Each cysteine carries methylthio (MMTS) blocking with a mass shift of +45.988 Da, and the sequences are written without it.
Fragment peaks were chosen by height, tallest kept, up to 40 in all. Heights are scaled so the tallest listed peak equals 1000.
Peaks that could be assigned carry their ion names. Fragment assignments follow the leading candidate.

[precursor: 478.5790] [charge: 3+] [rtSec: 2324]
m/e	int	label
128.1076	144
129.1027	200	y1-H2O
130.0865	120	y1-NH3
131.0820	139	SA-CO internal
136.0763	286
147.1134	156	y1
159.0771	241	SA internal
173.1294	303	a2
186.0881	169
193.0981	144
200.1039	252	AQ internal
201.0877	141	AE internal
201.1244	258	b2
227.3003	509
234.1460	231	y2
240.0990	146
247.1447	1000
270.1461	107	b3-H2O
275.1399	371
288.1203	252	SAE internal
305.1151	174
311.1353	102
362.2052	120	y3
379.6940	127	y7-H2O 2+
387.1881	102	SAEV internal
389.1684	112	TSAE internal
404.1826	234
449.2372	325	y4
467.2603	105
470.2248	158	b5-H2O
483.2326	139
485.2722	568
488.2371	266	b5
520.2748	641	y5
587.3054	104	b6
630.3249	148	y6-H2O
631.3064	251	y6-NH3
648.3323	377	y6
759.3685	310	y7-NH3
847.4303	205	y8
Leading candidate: VTSAEVAQQASQSK (high, 99%)
Chemical formula: C58H100N18O24 | Precursor mass error: -0.4 ppm | Intensity explained: 58% | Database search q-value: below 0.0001 | Precursor neutral mass: 1432.715 Da | Residues whose order the peaks leave open: V1-T2, S3-E5, A7-Q8

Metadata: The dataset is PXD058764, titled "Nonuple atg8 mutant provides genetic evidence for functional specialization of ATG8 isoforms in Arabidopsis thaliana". Sample from Arabidopsis thaliana. The sample: strain: Col-0; material: seedlings, 7-day-old; extract: streptavidin pull-down of biotinylated proteins, on-bead trypsin digest. The sample was digested using trypsin. Instrument used: Orbitrap Exploris 480. Fragmentation used: HCD.